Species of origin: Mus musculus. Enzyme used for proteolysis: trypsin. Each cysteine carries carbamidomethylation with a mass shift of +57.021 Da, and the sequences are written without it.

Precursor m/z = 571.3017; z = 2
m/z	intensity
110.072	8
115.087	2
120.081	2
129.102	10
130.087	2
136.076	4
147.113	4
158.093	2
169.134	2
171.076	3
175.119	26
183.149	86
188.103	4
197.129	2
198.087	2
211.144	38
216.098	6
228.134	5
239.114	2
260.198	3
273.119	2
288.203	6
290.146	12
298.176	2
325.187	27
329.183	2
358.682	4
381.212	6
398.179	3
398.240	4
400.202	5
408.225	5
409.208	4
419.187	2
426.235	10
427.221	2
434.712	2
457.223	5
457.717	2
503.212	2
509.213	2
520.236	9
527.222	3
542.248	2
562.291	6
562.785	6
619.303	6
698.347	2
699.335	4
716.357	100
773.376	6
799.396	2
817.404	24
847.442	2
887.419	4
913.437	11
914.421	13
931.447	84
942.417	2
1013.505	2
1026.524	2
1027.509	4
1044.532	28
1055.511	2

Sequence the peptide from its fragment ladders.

The 2+ precursor at m/z 571.3017 corresponds to a neutral mass of 1140.589 Da.

y series read C-terminus first; origin at water plus a proton (19.018):
y1 175.119: +156.101 = R
y2 290.146: +115.027 = D
y3 419.187: +129.041 = E
y4 520.236: +101.049 = T
y5 619.303: +99.067 = V
y6 716.357: +97.054 = P
y7 817.404: +101.047 = T
y8 931.447: +114.043 = N
y9 1044.532: +113.085 = L/I
The whole peptide (MH+) lies 97.06 above the last y ion, matching P

b fragments, read from the N-terminus, starting with one proton (1.007):
b2 211.144: +210.137 = a gap that fits L/I + P (order open)
b3 325.187: +114.043 = N
b4 426.235: +101.048 = T

Answer: the peptide is PLNTPVTEDR, with calculated mass 1140.578 Da. Note that the steps do not separate L from I.

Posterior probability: 90%
Marked peaks:
m/z 175.12: y1+
m/z 290.15: y2+
m/z 419.19: y3+
m/z 520.24: y4+
m/z 619.30: y5+
m/z 716.36: y6+
m/z 358.68: y6++
m/z 817.40: y7+
m/z 409.21: y7++
m/z 931.45: y8+
m/z 1044.53: y9+
m/z 211.14: b2+
m/z 325.19: b3+
m/z 426.24: b4+
m/z 158.09: y1-NH3+
m/z 273.12: y2-NH3+
m/z 503.21: y4-NH3+
m/z 698.35: y6-H2O+
m/z 699.34: y6-NH3+
m/z 799.40: y7-H2O+
m/z 400.20: y7-H2O++
m/z 913.44: y8-H2O+
m/z 914.42: y8-NH3+
m/z 457.22: y8-H2O++
m/z 457.72: y8-NH3++
m/z 1026.52: y9-H2O+
m/z 1027.51: y9-NH3+
m/z 408.23: b4-H2O+
m/z 183.15: a2+
m/z 398.24: a4+
m/z 562.29: parent-H2O++
m/z 562.79: parent-NH3++
m/z 169.13: PV-CO internal
m/z 188.10: NT-CO internal
m/z 197.13: PV internal
m/z 198.09: NT-H2O internal
m/z 216.10: NT internal
m/z 228.13: LN internal
m/z 298.18: TPV internal
m/z 329.18: LNT internal
m/z 427.22: PVTE internal
m/z 542.25: PVTED internal